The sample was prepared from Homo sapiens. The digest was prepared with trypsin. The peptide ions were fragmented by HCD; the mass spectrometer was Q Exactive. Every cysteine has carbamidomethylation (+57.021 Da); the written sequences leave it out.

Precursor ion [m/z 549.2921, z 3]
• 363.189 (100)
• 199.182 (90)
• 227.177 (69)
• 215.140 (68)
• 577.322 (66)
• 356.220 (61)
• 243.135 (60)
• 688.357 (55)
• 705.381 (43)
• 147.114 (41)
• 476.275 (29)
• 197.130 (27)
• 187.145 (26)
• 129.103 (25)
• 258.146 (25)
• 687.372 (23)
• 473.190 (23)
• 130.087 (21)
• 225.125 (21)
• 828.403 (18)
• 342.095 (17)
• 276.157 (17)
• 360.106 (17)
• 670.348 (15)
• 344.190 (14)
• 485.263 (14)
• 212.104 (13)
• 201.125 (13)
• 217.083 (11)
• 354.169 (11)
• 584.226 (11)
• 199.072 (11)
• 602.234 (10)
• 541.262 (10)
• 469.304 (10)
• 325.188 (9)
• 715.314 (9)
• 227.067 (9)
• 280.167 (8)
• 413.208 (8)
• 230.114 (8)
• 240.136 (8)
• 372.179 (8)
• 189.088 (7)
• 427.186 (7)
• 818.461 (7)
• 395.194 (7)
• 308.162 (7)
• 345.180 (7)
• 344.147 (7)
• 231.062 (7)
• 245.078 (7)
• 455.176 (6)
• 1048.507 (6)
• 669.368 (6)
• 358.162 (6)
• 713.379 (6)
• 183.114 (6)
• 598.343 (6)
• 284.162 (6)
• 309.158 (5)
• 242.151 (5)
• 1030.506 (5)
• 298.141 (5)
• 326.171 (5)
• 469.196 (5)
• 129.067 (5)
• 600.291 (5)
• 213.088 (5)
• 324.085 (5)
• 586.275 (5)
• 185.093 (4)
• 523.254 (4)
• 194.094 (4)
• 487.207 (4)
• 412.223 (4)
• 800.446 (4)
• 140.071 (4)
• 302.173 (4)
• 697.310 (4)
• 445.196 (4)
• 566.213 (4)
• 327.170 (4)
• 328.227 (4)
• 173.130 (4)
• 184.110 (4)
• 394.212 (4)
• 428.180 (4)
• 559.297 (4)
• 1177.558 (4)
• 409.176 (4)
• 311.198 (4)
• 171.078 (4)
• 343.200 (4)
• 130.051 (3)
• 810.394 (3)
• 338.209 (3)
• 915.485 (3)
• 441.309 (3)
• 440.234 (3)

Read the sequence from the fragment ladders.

The 3+ precursor ion, m/z 549.2921, has neutral mass 1644.854 Da.

The y series is read from the C-terminus and starts from water plus a proton (19.018):
y1 147.114: +128.096 = K
y2 276.157: +129.043 = E
y3 363.189: +87.032 = S
y4 476.275: +113.086 = L/I
y5 577.322: +101.047 = T
y6 705.381: +128.059 = Q
y7 818.461: +113.080 = L/I
y(n) 1177.558: +359.097 = a gap of unknown composition
End of the y ladder to MH+: 468.30 = a gap of unknown composition

b ions: N-terminus first, starting mass one proton (1.007):
b2 227.177: +226.170 = a gap consistent with L/I + L/I
b3 356.220: +129.043 = E
b4 469.304: +113.084 = L/I
b5 598.343: +129.039 = E
b6 713.379: +115.036 = D
b7 828.403: +115.024 = D

What the steps support is (226.170 Da)ELEDDLQTLSEK; they leave the rest open. L stands for leucine or isoleucine, which have the same mass.

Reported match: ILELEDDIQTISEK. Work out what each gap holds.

226.170 Da is IL, whose residues add up to 226.168.
Its calculated mass is 1644.846 Da, and the precursor gives 1644.854.

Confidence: near certain
Ion assignments:
- y1, 147.114
- y2, 276.157
- y3, 363.189
- y4, 476.275
- y5, 577.322
- y6, 705.381
- y7, 818.461
- y10, 1177.558
- b2, 227.177
- b3, 356.220
- b4, 469.304
- b5, 598.343
- b6, 713.379
- b7, 828.403
- y1-H2O, 129.103
- y1-NH3, 130.087
- y2-H2O, 258.146
- y3-H2O, 345.180
- y6-H2O, 687.372
- y6-NH3, 688.357
- y6-H2O 2+, 344.190
- y8-H2O, 915.485
- y9-H2O, 1030.506
- b3-H2O, 338.209
- b7-H2O, 810.394
- a2, 199.182
- a3, 328.227
- a4, 441.309
- internal-IS-CO, 173.130
- internal-IS-H2O, 183.114
- internal-TI-CO, 187.145
- internal-SE-CO, 189.088
- internal-TI-H2O, 197.130
- internal-SE-H2O, 199.072
- internal-IS, 201.125
- internal-QT-H2O, 212.104
- internal-TI, 215.140
- internal-SE, 217.083
- internal-LE-H2O, 225.125
- internal-ED-H2O, 227.067
- internal-QT, 230.114
- internal-DD, 231.062
- internal-IQ, 242.151
- internal-LE, 243.135
- internal-ED, 245.078
- internal-TIS-H2O, 284.162
- internal-TIS, 302.173
- internal-IQT-H2O, 325.188
- internal-EDD-H2O, 342.095
- internal-IQT, 343.200
- internal-DDI, 344.147
- internal-ELE-H2O, 354.169
- internal-LED, 358.162
- internal-EDD, 360.106
- internal-ELE, 372.179
- internal-LEDD, 473.190
- internal-LELE, 485.263
- internal-ELED, 487.207